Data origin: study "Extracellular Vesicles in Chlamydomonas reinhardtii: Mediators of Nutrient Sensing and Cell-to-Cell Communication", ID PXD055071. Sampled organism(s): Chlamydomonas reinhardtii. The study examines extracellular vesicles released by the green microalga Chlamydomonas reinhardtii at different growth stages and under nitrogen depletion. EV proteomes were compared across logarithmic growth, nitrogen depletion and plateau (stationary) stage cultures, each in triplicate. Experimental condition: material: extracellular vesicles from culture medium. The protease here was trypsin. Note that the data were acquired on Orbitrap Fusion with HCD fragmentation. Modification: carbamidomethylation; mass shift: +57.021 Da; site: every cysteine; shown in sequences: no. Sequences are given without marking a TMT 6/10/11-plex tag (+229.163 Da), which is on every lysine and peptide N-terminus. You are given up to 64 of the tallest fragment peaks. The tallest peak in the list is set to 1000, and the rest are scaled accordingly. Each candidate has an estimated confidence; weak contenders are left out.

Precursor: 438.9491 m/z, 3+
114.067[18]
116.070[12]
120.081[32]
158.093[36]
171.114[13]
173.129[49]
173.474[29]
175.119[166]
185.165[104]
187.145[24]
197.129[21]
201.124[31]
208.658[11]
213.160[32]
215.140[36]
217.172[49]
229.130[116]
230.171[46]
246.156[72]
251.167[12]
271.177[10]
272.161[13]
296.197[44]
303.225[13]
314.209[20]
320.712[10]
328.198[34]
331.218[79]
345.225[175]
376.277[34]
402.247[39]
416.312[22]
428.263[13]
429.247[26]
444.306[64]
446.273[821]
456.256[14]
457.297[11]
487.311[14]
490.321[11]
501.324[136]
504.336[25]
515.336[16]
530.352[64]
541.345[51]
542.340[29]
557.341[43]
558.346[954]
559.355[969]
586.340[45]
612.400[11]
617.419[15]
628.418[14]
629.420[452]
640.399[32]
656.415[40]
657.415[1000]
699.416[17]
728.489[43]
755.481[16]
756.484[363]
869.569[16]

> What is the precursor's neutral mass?
1313.825 Da, i.e. (m/z − 1.00728) × 3.

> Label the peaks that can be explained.
y1 at 175.119, y2 at 246.156, y3 at 345.225, y4 at 446.273, y5 at 559.355, b1 at 331.218, b2 at 444.306, b3 at 501.324, b4 at 558.346, b5 at 657.415, b6 at 756.484, b7 at 869.569, y1-NH3 at 158.093, y2-NH3 at 229.130, y3-NH3 at 328.198, y4-H2O at 428.263, y4-NH3 at 429.247, y5-H2O at 541.345, y5-H2O++ at 271.177, y6-H2O++ at 320.712, a1 at 303.225, a2 at 416.312, a4 at 530.352, a5 at 629.420, a6 at 728.489, int. IG at 171.114, int. TV-CO at 173.129, int. VI-CO at 185.165, int. IT-CO at 187.145, int. IT-H2O at 197.129, int. TV at 201.124, int. VI at 213.160, int. IT at 215.140, int. TVA at 272.161, int. VIT-H2O at 296.197, int. VIT at 314.209, intact tag at 230.171

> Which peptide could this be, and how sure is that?
TIGGVVITVAR
Match confidence: 0.99